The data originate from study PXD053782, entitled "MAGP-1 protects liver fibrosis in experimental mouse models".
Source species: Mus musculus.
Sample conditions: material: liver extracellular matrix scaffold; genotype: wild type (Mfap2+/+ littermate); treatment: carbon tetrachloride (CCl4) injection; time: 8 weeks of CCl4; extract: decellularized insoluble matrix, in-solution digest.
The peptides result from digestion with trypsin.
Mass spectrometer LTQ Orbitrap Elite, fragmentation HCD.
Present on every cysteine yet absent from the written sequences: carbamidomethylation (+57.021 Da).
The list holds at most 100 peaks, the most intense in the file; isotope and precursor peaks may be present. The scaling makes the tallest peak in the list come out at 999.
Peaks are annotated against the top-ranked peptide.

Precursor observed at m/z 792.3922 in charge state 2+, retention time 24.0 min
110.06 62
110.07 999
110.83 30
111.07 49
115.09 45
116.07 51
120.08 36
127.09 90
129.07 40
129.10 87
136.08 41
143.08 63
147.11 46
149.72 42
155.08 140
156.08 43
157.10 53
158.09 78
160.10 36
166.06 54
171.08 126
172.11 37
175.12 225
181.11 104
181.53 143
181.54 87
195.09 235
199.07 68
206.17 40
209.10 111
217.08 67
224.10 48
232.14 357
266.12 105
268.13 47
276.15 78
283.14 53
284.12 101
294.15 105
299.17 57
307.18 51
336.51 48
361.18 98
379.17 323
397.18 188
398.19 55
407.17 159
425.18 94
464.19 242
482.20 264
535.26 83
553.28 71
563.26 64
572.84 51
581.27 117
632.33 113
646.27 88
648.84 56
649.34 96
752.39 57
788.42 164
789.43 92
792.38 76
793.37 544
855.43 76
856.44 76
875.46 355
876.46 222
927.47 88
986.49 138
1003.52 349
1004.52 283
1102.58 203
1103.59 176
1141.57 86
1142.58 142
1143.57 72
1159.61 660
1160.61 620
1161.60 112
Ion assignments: {"110.07": "immonium H", "111.07": "immonium H isotope", "129.10": "int GV-CO", "157.10": "int GV", "158.09": "y1-NH3", "175.12": "y1", "181.11": "int AH-CO", "195.09": "int HG", "199.07": "b2-H2O", "209.10": "int AH", "217.08": "b2", "232.14": "y2", "266.12": "int AHG", "294.15": "int HGV", "361.18": "y3", "397.18": "a4", "398.19": "a4 isotope", "407.17": "b4-H2O", "425.18": "b4", "464.19": "b5-H2O", "482.20": "b5", "563.26": "b6-H2O", "581.27": "b6", "632.33": "y6", "648.84": "y13^2+", "788.42": "y8", "789.43": "y8 isotope", "875.46": "y9", "876.46": "y9 isotope", "986.49": "y10-NH3", "1003.52": "y10", "1004.52": "y10 isotope", "1102.58": "y11", "1103.59": "y11 isotope", "1142.58": "y12-NH3", "1143.57": "y12-NH3 isotope", "1159.61": "y12", "1160.61": "y12 isotope", "1161.60": "y12 2nd isotope"}
Best candidate: ESAHGVQSGVSAIEGR
Est. probability: 0.99
Modifications: none | Molecular formula: C64H106N22O25 | Backbone bonds with an ion: 11 of 15 | Order taken from the database: E1-S2, G9-V10, S11-I13